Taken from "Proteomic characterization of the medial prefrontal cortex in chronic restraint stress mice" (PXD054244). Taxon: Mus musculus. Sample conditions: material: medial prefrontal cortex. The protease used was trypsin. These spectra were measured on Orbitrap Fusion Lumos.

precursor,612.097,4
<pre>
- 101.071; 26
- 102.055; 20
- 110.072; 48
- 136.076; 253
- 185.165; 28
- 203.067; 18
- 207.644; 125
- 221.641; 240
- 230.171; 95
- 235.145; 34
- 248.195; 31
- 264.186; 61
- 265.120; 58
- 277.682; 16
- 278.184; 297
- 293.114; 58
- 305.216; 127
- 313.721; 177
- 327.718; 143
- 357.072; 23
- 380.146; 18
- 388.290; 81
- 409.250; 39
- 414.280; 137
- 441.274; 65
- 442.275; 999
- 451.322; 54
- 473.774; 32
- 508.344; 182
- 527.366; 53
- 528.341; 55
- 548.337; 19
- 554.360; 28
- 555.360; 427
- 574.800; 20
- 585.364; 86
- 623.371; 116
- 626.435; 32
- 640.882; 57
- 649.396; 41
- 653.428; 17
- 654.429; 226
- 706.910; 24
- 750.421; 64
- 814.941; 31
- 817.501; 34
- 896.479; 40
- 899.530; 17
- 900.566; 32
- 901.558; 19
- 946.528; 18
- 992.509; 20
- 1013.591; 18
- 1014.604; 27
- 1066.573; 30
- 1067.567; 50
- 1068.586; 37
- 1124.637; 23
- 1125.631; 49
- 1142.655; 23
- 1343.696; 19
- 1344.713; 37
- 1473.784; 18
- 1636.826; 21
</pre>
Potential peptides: {"[+304.2071]-HLVYESDQNK[+304.2071]DGK[+304.2071]": 0.99}
PTMs: a TMTpro tag on the N-terminus, a TMTpro tag on K10 and a TMTpro tag on K13; Elemental formula: C89[13C]21H176N22[15N]6O33; Matched intensity: 76%; Protein match: Calumenin (Calu, O35887); Location: 272-284; Organism: Mus musculus; Neutral mass: 2444.359 Da
Ion assignments:
<pre>
- 101.071; 26 "imm Q"
- 102.055; 20 "imm E"
- 110.072; 48 "imm H"
- 136.076; 253 "imm Y"
- 185.165; 28 "unknown"
- 203.067; 18 "int SD"
- 207.644; 125 "unknown"
- 221.641; 240 "b1^2"
- 230.171; 95 "unknown"
- 235.145; 34 "unknown"
- 248.195; 31 "unknown"
- 264.186; 61 "unknown"
- 265.120; 58 "int YE-28"
- 277.682; 16 "unknown"
- 278.184; 297 "b2^2"
- 293.114; 58 "int YE"
- 305.216; 127 "cleaved tag"
- 313.721; 177 "unknown"
- 327.718; 143 "b3^2"
- 357.072; 23 "unknown"
- 380.146; 18 "int YES"
- 388.290; 81 "unknown"
- 409.250; 39 "b4^2"
- 414.280; 137 "a1"
- 441.274; 65 "unknown"
- 442.275; 999 "b1"
- 451.322; 54 "y1"
- 473.774; 32 "b5^2"
- 508.344; 182 "y2"
- 527.366; 53 "a2"
- 528.341; 55 "y4^2"
- 548.337; 19 "int K[+304.2071]D"
- 554.360; 28 "unknown"
- 555.360; 427 "b2"
- 574.800; 20 "b7^2"
- 585.364; 86 "y5^2"
- 623.371; 116 "y3"
- 626.435; 32 "a3"
- 640.882; 57 "y6-17^2"
- 649.396; 41 "y6^2"
- 653.428; 17 "unknown"
- 654.429; 226 "b3"
- 706.910; 24 "y7^2"
- 750.421; 64 "y8^2"
- 814.941; 31 "y9^2"
- 817.501; 34 "unknown"
- 896.479; 40 "y10^2"
- 899.530; 17 "unknown"
- 900.566; 32 "unknown"
- 901.558; 19 "unknown"
- 946.528; 18 "b5"
- 992.509; 20 "unknown"
- 1013.591; 18 "unknown"
- 1014.604; 27 "unknown"
- 1066.573; 30 "unknown"
- 1067.567; 50 "unknown"
- 1068.586; 37 "unknown"
- 1124.637; 23 "unknown"
- 1125.631; 49 "unknown"
- 1142.655; 23 "unknown"
- 1343.696; 19 "unknown"
- 1344.713; 37 "unknown"
- 1473.784; 18 "unknown"
- 1636.826; 21 "unknown"
</pre>